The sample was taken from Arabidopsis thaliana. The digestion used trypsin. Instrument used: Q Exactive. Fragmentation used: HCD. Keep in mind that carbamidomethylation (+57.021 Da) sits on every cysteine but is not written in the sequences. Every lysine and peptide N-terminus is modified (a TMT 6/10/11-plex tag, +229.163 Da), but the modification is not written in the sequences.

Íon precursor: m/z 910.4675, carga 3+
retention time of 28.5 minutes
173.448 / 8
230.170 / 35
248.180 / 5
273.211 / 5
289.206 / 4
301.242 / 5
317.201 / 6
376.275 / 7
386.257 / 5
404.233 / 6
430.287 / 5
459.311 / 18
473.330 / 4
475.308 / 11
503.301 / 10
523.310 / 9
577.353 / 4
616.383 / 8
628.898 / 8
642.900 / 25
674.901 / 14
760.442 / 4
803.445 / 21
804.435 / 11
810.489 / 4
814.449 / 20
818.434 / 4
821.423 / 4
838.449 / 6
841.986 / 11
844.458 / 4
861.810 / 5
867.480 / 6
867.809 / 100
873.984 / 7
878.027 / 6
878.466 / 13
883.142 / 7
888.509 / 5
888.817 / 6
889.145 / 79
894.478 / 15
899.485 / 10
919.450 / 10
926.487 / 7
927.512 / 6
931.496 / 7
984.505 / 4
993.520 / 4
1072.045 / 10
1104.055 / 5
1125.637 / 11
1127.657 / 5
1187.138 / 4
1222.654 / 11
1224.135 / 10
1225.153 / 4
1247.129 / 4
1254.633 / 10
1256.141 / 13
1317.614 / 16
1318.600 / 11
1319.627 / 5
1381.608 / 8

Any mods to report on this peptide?
Yes; oxidation on M5 and oxidation on M16.

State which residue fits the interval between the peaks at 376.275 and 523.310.
Difference 147.035, in line with methionine (M) with oxidation (residue mass 147.035).

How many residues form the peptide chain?
A total of 17 residues.

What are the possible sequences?
SSVLM[+15.9949]DIKPWDDETDM[+15.9949]K
How sure: high

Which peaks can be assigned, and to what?
230.170 (whole tag), 814.449 (b6-CH4SO), 459.311 (y2-CH4SO), 1317.614 (y9-CH4SO), 894.478 (y11-CH4SO²⁺), 674.901 (b8²⁺), 878.466 (b6), 475.308 (a3), 503.301 (b3), 919.450 (y6-CH4SO), 523.310 (y2), 1381.608 (y9), 616.383 (b4), 873.984 (b11²⁺), 926.487 (y11²⁺), 376.275 (y1), 931.496 (b12²⁺), 317.201 (b1), 404.233 (b2), 1104.055 (b15²⁺), 289.206 (a1)